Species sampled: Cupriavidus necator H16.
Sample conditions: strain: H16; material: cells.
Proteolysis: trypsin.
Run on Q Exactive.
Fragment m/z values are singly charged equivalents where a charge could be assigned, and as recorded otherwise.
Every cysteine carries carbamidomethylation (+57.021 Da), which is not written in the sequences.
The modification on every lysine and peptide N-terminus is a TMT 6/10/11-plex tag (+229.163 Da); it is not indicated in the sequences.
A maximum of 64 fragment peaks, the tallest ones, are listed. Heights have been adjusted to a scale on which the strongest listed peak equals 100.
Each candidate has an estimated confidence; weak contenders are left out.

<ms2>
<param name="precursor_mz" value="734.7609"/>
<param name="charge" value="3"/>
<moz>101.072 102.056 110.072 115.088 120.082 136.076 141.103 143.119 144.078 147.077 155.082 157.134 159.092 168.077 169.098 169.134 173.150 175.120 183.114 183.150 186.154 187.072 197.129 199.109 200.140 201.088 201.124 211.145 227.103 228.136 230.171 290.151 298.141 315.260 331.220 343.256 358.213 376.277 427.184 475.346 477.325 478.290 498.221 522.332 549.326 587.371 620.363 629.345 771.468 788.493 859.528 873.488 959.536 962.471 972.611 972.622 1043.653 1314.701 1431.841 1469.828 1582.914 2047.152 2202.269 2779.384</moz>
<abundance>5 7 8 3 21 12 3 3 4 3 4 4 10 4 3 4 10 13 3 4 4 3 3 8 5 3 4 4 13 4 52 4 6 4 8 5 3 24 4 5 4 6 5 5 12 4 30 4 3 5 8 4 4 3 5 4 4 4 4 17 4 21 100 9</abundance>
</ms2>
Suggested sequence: TFAALPEAEALAAANKR, probability 99%
Modified residues: only the fixed ones | Calculated mass: 2201.2574 Da | Mass error: +1.6 ppm | Explained intensity: 57% | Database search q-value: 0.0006 | Protein: Glycine--tRNA ligase beta subunit (glyS, Q0KEA0) | Residues: 587-603 | Organism: Cupriavidus necator | Residues whose order the peaks leave open: P6-E7, A8-E9, A13-K16
What each peak is:
102.056 imm. E
120.082 imm. F
175.120 y1
230.171 cleaved tag
290.151 int(FAA)
298.141 int(PEA)
331.220 b1
427.184 int(PEAE)
478.290 b2
498.221 int(PEAEA)
522.332 y8(2+)
549.326 b3
620.363 b4
771.468 y5-NH3
788.493 y5
859.528 y6
959.536 b7
972.611 y7
1043.653 y8
1469.828 y12
1582.914 y13
2202.269 prec